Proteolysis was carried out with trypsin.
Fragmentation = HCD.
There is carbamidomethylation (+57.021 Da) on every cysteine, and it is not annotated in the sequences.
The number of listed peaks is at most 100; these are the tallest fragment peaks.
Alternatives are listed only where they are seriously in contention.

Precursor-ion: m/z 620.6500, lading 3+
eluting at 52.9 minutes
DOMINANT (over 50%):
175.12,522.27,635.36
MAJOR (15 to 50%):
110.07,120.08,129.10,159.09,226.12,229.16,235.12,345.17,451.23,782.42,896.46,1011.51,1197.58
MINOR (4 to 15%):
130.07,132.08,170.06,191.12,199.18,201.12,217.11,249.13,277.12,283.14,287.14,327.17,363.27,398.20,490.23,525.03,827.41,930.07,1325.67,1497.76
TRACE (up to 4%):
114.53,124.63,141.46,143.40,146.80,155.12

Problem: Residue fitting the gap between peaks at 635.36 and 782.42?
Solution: A gap of 147.06 fits phenylalanine (F), residue mass 147.07.

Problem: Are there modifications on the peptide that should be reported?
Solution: No, none.

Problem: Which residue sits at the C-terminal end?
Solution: Arginine [R].

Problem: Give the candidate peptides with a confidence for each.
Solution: HPQTAKWDNFLAFER
ID confidence: 99%

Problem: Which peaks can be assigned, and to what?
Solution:
immonium H 110.07
immonium F 120.08
immonium W 159.09
y1 175.12
b2-H2O 217.11
y3(2+) 226.12
b2 235.12
int(FE-CO) 249.13
int(FE) 277.12
y2-NH3 287.14
int(PQT) 327.17
b3-H2O 345.17
int(PQTA) 398.20
y3 451.23
int(DNFL) 490.23
y4 522.27
y5 635.36
y6 782.42
y7 896.46
y9 1197.58
y10 1325.67
y12 1497.76